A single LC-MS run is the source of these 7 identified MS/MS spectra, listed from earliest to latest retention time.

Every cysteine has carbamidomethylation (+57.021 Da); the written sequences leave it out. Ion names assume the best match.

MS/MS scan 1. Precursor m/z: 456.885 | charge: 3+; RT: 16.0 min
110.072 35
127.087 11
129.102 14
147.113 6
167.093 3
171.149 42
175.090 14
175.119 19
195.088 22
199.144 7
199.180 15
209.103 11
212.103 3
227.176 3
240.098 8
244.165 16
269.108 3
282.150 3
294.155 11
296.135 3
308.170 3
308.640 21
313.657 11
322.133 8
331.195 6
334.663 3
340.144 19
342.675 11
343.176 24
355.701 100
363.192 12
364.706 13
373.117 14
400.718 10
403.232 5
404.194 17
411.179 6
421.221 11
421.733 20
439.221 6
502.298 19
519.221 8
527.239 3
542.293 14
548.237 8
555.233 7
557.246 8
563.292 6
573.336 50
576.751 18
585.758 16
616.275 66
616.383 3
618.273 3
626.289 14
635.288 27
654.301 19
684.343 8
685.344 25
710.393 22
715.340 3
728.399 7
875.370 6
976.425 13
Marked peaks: 110.072 (Imm-H) | 129.102 (y(1)-H2O) | 147.113 (y(1)) | 171.149 (a(2)) | 199.144 (b(2)) | 244.165 (y(2)) | 294.155 (internal-VGH) | 296.135 (internal-GHT) | 308.640 (y(5)^2) | 373.117 (internal-PDC) | 404.194 (y(3)) | 519.221 (y(4)) | 548.237 (y(9)-H2O^2) | 557.246 (y(9)^2) | 576.751 (y(10)-H2O^2) | 585.758 (y(10)^2) | 616.275 (y(5)) | 626.289 (y(11)-H2O^2) | 635.288 (y(11)^2) | 654.301 (b(6)) | 715.340 (y(6)) | 875.370 (y(7)) | 976.425 (y(8))
Top candidate: VVGHTCVPDCPK
How sure: 0.99

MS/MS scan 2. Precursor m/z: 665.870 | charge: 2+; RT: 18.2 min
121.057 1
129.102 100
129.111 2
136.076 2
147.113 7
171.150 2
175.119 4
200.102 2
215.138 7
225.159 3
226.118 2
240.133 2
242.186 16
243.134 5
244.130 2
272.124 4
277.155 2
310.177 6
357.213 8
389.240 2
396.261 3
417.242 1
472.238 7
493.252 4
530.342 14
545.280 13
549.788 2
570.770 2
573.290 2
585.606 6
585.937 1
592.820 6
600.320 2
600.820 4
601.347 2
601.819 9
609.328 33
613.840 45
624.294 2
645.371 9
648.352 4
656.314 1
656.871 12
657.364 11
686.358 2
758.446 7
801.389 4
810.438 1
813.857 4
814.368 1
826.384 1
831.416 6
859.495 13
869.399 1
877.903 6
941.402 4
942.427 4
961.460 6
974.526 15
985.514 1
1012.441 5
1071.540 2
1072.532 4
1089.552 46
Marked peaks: 129.102 (y(1)-H2O) | 147.113 (y(1)) | 215.138 (internal-TL) | 225.159 (b(2)-NH3) | 242.186 (b(2)) | 244.130 (internal-KD) | 357.213 (b(3)) | 472.238 (b(4)) | 530.342 (y(4)) | 545.280 (y(9)^2) | 573.290 (b(5)) | 592.820 (b(10)^2) | 600.320 (y(10)-H2O^2) | 600.820 (y(10)-NH3^2) | 609.328 (y(10)^2) | 645.371 (y(5)) | 656.871 (p-H2O^2) | 657.364 (p-NH3^2) | 758.446 (y(6)) | 801.389 (b(7)) | 859.495 (y(7)) | 974.526 (y(8)) | 1071.540 (y(9)-H2O) | 1072.532 (y(9)-NH3) | 1089.552 (y(9))
Top candidate: LKDDTLDNLRK
How sure: 0.99

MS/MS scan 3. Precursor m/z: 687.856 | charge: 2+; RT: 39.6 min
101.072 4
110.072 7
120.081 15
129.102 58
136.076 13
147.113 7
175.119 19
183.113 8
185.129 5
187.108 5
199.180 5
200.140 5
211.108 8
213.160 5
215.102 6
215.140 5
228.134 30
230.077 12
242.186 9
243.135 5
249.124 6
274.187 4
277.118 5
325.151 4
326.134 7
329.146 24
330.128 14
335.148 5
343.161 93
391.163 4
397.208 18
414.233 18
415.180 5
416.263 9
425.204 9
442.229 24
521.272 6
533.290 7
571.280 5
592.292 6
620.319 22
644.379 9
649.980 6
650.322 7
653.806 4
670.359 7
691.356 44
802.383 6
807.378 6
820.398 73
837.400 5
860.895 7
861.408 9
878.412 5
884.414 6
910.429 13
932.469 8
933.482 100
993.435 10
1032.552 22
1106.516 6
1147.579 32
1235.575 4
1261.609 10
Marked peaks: 175.119 (y(1)) | 187.108 (internal-DV-CO) | 200.140 (a(2)) | 211.108 (b(2)-NH3) | 213.160 (internal-VL) | 215.102 (internal-DV) | 215.140 (internal-LE-CO) | 228.134 (b(2)) | 230.077 (internal-ND) | 243.135 (internal-LE) | 274.187 (y(2)) | 325.151 (b(3)-H2O) | 326.134 (b(3)-NH3) | 329.146 (internal-NDV) | 343.161 (b(3)) | 414.233 (a(4)) | 425.204 (b(4)-NH3) | 442.229 (b(4)) | 533.290 (y(4)) | 620.319 (y(5)) | 691.356 (y(6)) | 802.383 (y(7)-H2O) | 820.398 (y(7)) | 933.482 (y(8)) | 1032.552 (y(9)) | 1147.579 (y(10)) | 1261.609 (y(11))
Top candidate: INDVLEASCVVR
How sure: 0.99
Likely also present: LKVDDLAAELDASQKECR, charge 3, m/z 687.68; its peaks: 242.186 (b(2)) | 335.148 (y(2)) | 592.292 (y(4)) | 807.378 (y(6)) | 878.412 (y(7)) | 1235.575 (y(10))

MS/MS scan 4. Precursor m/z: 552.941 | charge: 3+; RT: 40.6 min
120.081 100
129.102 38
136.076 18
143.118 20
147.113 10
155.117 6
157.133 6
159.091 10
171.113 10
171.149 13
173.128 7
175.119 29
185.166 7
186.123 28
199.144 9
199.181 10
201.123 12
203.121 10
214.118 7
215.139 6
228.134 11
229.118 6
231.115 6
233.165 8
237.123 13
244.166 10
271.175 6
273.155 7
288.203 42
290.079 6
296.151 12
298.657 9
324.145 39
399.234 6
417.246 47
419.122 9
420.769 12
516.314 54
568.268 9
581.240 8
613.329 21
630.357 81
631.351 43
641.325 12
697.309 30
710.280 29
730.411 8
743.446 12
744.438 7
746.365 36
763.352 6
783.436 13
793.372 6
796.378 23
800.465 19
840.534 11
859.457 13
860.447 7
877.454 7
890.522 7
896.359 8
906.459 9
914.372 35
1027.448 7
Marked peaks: 120.081 (Imm-F) | 136.076 (Imm-Y) | 143.118 (internal-GL-CO) | 171.113 (internal-GL) | 175.119 (y(1)) | 186.123 (internal-NV-CO) | 201.123 (internal-VE-CO) | 214.118 (internal-NV) | 228.134 (internal-LN) | 229.118 (internal-VE) | 271.175 (y(2)-NH3) | 288.203 (y(2)) | 290.079 (internal-CE) | 399.234 (y(3)-H2O) | 417.246 (y(3)) | 419.122 (internal-CEE) | 516.314 (y(4)) | 581.240 (b(4)) | 613.329 (y(5)-NH3) | 630.357 (y(5)) | 710.280 (b(5)) | 743.446 (y(6)) | 783.436 (y(7)-NH3) | 800.465 (y(7)) | 896.359 (b(7)-H2O) | 914.372 (b(7)) | 1027.448 (b(8))
Top candidate: KYCEEFGLNVEIR
How sure: 0.99

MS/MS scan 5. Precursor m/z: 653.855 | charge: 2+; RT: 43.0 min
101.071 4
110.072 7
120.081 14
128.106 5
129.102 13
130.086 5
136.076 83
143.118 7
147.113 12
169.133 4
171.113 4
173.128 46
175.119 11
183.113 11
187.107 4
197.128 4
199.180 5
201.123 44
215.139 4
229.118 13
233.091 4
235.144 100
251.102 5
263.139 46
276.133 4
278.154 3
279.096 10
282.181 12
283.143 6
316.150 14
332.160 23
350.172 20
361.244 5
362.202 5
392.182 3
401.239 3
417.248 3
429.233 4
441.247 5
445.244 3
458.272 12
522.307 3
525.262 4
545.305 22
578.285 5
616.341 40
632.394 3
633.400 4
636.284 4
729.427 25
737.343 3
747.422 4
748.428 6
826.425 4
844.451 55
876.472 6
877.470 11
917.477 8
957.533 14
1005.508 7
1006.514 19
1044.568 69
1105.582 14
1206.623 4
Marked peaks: 136.076 (Imm-Y) | 175.119 (y(1)) | 187.107 (internal-VS) | 229.118 (internal-ID) | 235.144 (a(2)) | 263.139 (b(2)) | 316.150 (internal-SID) | 332.160 (b(3)-H2O) | 350.172 (b(3)) | 441.247 (y(4)-NH3) | 445.244 (b(4)-H2O) | 458.272 (y(4)) | 545.305 (y(5)) | 578.285 (b(5)) | 616.341 (y(6)) | 729.427 (y(7)) | 844.451 (y(8)) | 957.533 (y(9)) | 1044.568 (y(10))
Top candidate: YVSIDIASPSVR
How sure: 0.99
Likely also present: VTVEEDGTITIK, charge 2, m/z 652.85; its peaks: 147.113 (y(1)) | 201.123 (b(2)) | 361.244 (y(3)) | 429.233 (b(4)) | 632.394 (y(6)) | 747.422 (y(7)) | 876.472 (y(8)) | 1005.508 (y(9))

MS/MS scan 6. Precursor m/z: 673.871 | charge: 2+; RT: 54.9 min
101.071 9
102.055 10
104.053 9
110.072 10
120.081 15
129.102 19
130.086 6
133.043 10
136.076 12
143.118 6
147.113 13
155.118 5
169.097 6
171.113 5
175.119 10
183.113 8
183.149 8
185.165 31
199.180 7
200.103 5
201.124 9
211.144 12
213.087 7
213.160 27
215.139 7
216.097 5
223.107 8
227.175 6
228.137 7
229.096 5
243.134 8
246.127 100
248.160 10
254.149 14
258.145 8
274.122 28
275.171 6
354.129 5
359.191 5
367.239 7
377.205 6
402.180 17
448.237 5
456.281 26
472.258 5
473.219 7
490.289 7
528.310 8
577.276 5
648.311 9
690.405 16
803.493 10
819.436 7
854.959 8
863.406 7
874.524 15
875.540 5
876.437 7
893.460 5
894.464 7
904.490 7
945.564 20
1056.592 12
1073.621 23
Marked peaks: 101.071 (Imm-Q) | 102.055 (Imm-E) | 129.102 (y(1)-H2O) | 130.086 (y(1)-NH3) | 133.043 (a(1)) | 147.113 (y(1)) | 183.113 (internal-IS-H2O) | 199.180 (internal-LL-CO) | 200.103 (internal-QA) | 201.124 (internal-IS) | 215.139 (internal-LE-CO) | 227.175 (internal-LL) | 243.134 (internal-LE) | 246.127 (a(2)) | 248.160 (y(2)) | 274.122 (b(2)) | 359.191 (y(3)-H2O) | 377.205 (y(3)) | 402.180 (b(3)) | 473.219 (b(4)) | 490.289 (y(4)) | 528.310 (y(10)-H2O^2) | 690.405 (y(6)) | 803.493 (y(7)) | 874.524 (y(8)) | 945.564 (y(9)) | 1056.592 (y(10)-NH3) | 1073.621 (y(10))
Top candidate: CIQAAISLLETK
How sure: 0.99
Likely also present: GIHCGLLAAMESQAECLR, charge 3, m/z 672.65; its peaks: 171.113 (b(2)) | 175.119 (y(1)) | 448.237 (y(3)) | 577.276 (y(4)) | 648.311 (y(5)) | 863.406 (y(7))

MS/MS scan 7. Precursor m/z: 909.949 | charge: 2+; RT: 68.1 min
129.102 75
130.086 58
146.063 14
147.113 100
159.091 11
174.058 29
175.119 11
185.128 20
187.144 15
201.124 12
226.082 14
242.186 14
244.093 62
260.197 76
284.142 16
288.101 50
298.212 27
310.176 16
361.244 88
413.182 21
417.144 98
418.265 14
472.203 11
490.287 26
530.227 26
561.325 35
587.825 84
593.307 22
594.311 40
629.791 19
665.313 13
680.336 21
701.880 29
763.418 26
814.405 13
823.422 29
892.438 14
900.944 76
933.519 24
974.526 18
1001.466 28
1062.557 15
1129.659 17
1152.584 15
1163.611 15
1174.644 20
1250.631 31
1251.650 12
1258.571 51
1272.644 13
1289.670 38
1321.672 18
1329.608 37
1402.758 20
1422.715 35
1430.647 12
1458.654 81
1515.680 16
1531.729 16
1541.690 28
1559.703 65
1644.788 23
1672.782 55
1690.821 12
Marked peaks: 129.102 (y(1)-H2O) | 130.086 (y(1)-NH3) | 146.063 (a(1)) | 147.113 (y(1)) | 174.058 (b(1)) | 201.124 (internal-SL) | 226.082 (internal-NE-H2O) | 242.186 (y(2)-H2O) | 244.093 (internal-NE) | 260.197 (y(2)) | 288.101 (b(2)) | 361.244 (y(3)) | 417.144 (b(3)) | 472.203 (internal-NELD) | 490.287 (y(4)) | 530.227 (b(4)) | 561.325 (y(5)) | 587.825 (y(10)^2) | 629.791 (b(10)^2) | 665.313 (b(11)^2) | 701.880 (y(12)^2) | 823.422 (y(14)^2) | 900.944 (p-H2O^2) | 974.526 (y(8)) | 1001.466 (b(8)) | 1174.644 (y(10)) | 1258.571 (b(10)) | 1272.644 (y(11)-NH3) | 1289.670 (y(11)) | 1329.608 (b(11)) | 1402.758 (y(12)) | 1458.654 (b(12)) | 1541.690 (b(13)-H2O) | 1559.703 (b(13)) | 1644.788 (a(14)) | 1672.782 (b(14))
Top candidate: [+42.0106]-MNELDSLRQEAETLK
How sure: 0.99

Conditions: Source species: Psylliodes chrysocephalus. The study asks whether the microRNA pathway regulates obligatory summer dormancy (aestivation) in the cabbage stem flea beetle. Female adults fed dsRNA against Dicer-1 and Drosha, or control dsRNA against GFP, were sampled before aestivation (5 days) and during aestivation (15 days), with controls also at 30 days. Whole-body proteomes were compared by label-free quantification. Experimental condition: material: whole body, adult females (pool of 4). Enzymatic digestion was performed using trypsin. Fragmentation by HCD; spectra measured on Q Exactive.